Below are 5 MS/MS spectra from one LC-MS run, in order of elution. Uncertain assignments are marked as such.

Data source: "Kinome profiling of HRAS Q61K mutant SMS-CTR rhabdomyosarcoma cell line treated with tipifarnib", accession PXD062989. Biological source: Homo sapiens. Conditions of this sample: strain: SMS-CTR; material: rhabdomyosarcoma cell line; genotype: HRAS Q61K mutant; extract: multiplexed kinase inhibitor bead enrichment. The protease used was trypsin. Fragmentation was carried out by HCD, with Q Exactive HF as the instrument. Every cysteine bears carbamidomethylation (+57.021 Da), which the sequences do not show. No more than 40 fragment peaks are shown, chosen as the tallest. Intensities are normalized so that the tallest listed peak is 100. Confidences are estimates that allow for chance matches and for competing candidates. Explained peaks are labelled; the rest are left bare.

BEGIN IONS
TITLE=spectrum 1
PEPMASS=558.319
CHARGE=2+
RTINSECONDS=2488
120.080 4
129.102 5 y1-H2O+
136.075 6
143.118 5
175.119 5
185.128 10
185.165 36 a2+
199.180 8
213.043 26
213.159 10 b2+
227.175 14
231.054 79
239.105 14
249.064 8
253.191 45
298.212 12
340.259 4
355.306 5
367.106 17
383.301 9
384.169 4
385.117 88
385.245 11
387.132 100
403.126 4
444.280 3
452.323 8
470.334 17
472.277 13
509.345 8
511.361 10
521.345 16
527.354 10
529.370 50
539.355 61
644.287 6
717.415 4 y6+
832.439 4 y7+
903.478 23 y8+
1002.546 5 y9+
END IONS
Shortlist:
  IVADTENLLK, probable
Mods: none; Chemical formula: C49H86N12O17; Calculated mass: 1114.6234 Da

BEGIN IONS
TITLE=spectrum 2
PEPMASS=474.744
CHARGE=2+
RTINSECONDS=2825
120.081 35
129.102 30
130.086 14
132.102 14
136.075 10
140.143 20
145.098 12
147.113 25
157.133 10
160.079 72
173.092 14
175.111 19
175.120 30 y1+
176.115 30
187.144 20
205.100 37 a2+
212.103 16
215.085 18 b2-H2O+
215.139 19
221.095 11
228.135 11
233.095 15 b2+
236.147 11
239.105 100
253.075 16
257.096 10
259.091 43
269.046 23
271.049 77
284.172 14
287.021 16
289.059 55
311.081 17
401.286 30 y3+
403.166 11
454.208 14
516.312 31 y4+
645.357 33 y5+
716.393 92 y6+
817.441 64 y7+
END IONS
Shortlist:
  MTAEDLLR, confident
Mods: none; Chemical formula: C39H69N11O14S; Calculated mass: 947.4746 Da

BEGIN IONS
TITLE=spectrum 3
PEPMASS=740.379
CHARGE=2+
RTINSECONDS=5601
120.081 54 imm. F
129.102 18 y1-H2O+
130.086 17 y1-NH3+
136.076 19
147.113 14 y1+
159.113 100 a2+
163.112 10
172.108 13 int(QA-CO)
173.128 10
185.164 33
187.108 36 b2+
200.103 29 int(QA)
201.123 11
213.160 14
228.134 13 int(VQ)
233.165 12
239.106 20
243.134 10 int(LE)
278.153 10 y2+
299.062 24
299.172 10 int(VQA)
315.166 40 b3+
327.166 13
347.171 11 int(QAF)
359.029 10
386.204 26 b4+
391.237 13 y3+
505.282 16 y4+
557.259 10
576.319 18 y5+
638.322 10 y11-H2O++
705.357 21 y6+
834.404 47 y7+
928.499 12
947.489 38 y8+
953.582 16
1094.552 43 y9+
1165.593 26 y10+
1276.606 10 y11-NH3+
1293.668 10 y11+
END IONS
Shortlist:
  SVQAFLEEANLMK, confident
Mods: none; Chemical formula: C65H106N16O21S; Calculated mass: 1478.7439 Da

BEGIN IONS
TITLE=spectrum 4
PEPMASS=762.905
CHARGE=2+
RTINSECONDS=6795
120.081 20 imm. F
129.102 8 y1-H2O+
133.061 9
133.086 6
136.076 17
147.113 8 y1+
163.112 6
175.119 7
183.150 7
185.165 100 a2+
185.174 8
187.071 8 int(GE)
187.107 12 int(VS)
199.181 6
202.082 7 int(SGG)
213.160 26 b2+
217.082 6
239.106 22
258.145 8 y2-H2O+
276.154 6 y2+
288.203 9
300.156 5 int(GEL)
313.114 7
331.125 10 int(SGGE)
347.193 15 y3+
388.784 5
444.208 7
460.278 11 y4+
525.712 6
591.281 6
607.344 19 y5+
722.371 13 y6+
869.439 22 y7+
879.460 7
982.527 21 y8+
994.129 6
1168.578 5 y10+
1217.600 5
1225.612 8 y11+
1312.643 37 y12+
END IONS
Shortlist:
  LVSGGELFDFLAEK, probable
Mods: none; Chemical formula: C71H109N15O22; Calculated mass: 1523.7872 Da

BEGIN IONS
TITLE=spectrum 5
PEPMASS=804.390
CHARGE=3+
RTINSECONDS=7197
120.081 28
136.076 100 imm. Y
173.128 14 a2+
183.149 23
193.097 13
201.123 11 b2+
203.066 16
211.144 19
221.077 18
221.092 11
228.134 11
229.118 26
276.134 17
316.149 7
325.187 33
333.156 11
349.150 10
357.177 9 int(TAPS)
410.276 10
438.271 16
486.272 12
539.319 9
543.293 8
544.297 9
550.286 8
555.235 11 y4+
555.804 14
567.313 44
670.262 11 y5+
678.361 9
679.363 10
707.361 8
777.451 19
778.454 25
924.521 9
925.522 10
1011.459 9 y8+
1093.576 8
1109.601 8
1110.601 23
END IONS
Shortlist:
  TVTAPSLTIAENMADLIDGYCR, possible